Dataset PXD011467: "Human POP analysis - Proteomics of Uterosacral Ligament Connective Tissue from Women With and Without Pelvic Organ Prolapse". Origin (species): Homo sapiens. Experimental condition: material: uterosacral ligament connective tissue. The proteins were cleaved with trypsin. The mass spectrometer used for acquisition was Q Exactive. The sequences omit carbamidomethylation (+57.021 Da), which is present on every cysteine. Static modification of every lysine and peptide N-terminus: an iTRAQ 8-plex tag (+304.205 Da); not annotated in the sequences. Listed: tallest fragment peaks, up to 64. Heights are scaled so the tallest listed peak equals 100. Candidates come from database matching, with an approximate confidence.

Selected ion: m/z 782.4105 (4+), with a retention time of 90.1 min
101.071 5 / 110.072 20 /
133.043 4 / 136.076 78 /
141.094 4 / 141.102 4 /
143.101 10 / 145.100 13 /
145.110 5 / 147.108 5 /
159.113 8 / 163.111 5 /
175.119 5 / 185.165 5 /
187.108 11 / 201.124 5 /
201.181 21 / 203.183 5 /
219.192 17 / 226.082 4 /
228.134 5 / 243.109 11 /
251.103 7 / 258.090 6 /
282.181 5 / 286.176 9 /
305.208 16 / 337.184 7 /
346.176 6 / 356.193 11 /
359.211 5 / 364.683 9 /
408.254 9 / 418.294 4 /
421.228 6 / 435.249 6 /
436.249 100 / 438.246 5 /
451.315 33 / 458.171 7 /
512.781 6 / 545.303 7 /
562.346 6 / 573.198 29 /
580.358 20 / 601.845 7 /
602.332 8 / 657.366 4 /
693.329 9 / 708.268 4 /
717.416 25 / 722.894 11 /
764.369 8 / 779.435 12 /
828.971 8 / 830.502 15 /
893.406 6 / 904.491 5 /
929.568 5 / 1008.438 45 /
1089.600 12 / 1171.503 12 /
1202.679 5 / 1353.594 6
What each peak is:
* 451.315 = y(1)
* 580.358 = y(2)
* 717.416 = y(3)
* 359.211 = y(3)^2+
* 830.502 = y(4)
* 929.568 = y(5)
* 1089.600 = y(6)
* 545.303 = y(6)^2+
* 1202.679 = y(7)
* 601.845 = y(7)^2+
* 722.894 = y(9)^2+
* 779.435 = y(10)^2+
* 828.971 = y(11)^2+
* 436.249 = b(1)
* 693.329 = b(3)
* 764.369 = b(4)
* 893.406 = b(5)
* 1008.438 = b(6)
* 1171.503 = b(7)
* 562.346 = y(2)-18
* 657.366 = y(8)-17^2+
* 1353.594 = b(9)-18
* 408.254 = a(1)
* 159.113 = internal SV-28
* 187.108 = internal SV
* 201.124 = internal LS
* 228.134 = internal LN
* 243.109 = internal NQ
* 258.090 = internal PC
* 286.176 = internal SVV
* 356.193 = internal LNQ
* 458.171 = internal PCAE
* 573.198 = internal PCAED
* 101.071 = Q immonium
* 110.072 = H immonium
* 133.043 = C(cam) immonium
* 136.076 = Y immonium
ID: MPCAEDYLSVVLNQLCVLHEK (0.99)
Chemical formula: C123[13C]14H224N34[15N]2O40S3; Calculated monoisotopic mass: 3125.6173 Da; Mass error: -1.4 ppm; Backbone bonds with an ion: 16 of 20; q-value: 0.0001; Protein: Albumin (ALB, P02768); Species: Homo sapiens